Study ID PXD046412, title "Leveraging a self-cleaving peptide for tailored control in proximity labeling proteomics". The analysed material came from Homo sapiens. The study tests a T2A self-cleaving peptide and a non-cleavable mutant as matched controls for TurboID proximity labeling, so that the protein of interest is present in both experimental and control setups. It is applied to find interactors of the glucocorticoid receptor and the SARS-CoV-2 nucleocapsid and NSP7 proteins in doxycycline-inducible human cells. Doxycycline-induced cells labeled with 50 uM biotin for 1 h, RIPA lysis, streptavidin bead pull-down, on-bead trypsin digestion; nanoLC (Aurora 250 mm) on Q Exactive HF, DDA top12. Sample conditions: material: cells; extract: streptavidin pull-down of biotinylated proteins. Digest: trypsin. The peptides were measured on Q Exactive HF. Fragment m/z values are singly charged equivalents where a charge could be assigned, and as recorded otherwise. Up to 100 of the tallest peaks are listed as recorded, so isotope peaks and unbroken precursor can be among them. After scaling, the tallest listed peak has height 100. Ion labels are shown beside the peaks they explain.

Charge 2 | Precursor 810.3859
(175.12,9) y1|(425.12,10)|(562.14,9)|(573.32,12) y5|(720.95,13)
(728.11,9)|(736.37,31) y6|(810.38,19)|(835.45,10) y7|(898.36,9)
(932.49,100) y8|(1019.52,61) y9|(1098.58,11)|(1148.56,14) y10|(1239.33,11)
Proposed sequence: LDDQESPVYAAQQR
Estimated confidence: 99%
Modifications: none
Molecular formula: C68H106N20O26
Monoisotopic mass: 1618.7587 Da
Bond coverage: 7 of 13
Measured neutral mass: 1618.757 Da